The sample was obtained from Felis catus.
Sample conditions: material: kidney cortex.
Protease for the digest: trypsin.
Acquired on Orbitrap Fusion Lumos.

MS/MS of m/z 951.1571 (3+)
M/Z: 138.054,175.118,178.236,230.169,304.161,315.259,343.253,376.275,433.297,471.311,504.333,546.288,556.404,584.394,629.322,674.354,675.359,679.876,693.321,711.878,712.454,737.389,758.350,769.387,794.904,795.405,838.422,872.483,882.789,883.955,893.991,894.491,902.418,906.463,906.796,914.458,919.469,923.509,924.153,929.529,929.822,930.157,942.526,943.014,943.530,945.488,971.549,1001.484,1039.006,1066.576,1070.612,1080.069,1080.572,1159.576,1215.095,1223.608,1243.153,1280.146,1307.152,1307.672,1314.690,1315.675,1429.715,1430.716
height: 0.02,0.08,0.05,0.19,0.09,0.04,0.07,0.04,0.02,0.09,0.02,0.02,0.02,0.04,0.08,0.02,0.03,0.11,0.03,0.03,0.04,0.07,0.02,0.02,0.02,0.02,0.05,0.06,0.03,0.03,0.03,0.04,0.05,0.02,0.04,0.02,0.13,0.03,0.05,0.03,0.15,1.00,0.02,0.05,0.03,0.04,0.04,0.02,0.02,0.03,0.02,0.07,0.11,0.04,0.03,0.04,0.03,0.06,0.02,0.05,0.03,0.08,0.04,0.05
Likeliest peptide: [TMT6plex]-LQIQC[Carbamidomethyl]VVEDDK[TMT6plex]VGTDM[Oxidation]LEER - 0.99
Elemental formula: C114[13C]8H205N29[15N]2O42S2; Monoisotopic mass: 2850.4509 Da; Error: -0.5 ppm; Share of listed intensity explained: 45%; Cleavages seen: 15 of 19; From protein: Elongation factor 1-beta (EEF1B2, A0ABI7ZC41); Stretches of unproven order: E8-D9, G13-D15, L17-E18
Explained peaks: 175.118: y1, 304.161: y2, 546.288: y4, 693.321: y5, 711.878: y10 2+, 769.387: y11 2+, 343.253: b1, 471.311: b2, 584.394: b3, 712.454: b4, 872.483: b5, 971.549: b6, 1070.612: b7, 1314.690: b9, 1429.715: b10, 893.991: b11 2+, 943.530: b12 2+, 1080.069: b15 2+, 629.322: y5-CH4SO, 902.418: y8-CH4SO, 1001.484: y9-CH4SO, 679.876: y10-CH4SO 2+, 737.389: y11-CH4SO 2+, 315.259: a1, 556.404: a3, 929.822: precursor-CH4SO 3+, 945.488: precursor-NH3 3+, 230.169: intact tag, 894.491: b11 2+ iso1, 1080.572: b15 2+ iso1, 1430.716: b10 iso1